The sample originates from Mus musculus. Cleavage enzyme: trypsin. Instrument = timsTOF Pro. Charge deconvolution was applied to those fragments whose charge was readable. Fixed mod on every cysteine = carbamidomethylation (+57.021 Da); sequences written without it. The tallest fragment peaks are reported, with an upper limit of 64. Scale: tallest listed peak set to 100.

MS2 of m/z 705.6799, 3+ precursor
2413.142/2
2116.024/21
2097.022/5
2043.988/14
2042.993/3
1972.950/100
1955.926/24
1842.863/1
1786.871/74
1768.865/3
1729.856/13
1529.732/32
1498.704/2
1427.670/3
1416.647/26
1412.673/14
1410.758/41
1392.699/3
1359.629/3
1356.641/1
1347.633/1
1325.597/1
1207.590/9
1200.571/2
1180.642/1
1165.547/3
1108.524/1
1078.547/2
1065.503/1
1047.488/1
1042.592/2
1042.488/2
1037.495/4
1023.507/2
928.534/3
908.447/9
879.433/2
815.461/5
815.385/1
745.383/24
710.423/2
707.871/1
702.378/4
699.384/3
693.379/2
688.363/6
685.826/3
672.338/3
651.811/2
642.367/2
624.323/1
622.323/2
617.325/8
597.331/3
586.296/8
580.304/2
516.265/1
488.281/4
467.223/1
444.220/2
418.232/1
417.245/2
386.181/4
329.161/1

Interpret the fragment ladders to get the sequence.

The precursor m/z of 705.6799 at charge 3+ translates to a neutral mass of 2114.018 Da.

From the C-terminus, the y series, with water plus one proton (19.018) as its origin:
y ion 417.245: +398.227 = a stretch of undetermined residues
y ion 488.281: +71.036 = A
y ion 617.325: +129.044 = E
y ion 688.363: +71.038 = A
y ion 745.383: +57.020 = G
y ion 908.447: +163.064 = Y
y ion 1037.495: +129.048 = E
y ion 1108.524: +71.029 = A
y ion 1165.547: +57.023 = G
y ion 1359.629: +194.082 = a gap (could be G + H, in either order)
y ion 1416.647: +57.018 = G
y ion 1529.732: +113.085 = L/I
y ion 1729.856: +200.124 = a gap (could be L/I + S, or T + V, in either order)
y ion 1786.871: +57.015 = G
y ion 1972.950: +186.079 = W
y ion 2043.988: +71.038 = A
The last y ion falls 71.04 short of MH+, which corresponds to A

The b ions, taken from the N-terminus, build up from a proton (1.007):
b ion 329.161: +328.154 = a stretch of undetermined residues
b ion 386.181: +57.020 = G
b ion 586.296: +200.115 = a gap (could be L/I + S, or T + V, in either order)
b ion 699.384: +113.088 = L/I
b ion 1078.547: +379.163 = a stretch of undetermined residues
b ion 1207.590: +129.043 = E
b ion 1427.670: +220.080 = a gap (could be G + Y, in either order)
b ion 1498.704: +71.034 = A

Reading, N- to C-terminus: AAWG(200.115 Da)LG(194.082 Da)GAEYGAEA(398.227 Da) (unresolved stretches are given as masses). L is written for L/I.

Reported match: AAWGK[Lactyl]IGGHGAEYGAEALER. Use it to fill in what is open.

- K[Lactyl]: calculated 200.116, observed 200.115
- GH: calculated 194.080, observed 194.082
- LER: calculated 398.228, observed 398.227
The peptide's calculated mass is 2114.018 Da.

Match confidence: fairly confident
Identified fragments:
329.161	b3
386.181	b4
417.245	y3
444.220	int(WGK[Lactyl])
488.281	y4
586.296	b5
617.325	y5
651.811	y12(2+)
685.826	b13(2+)
688.363	y6
699.384	b6
745.383	y7
908.447	y8
1037.495	y9
1078.547	b11
1108.524	y10
1165.547	y11
1207.590	b12
1359.629	y13
1416.647	y14
1427.670	b14
1498.704	b15
1529.732	y15
1729.856	y16
1768.865	y17-H2O
1786.871	y17
1955.926	y18-NH3
1972.950	y18
2043.988	y19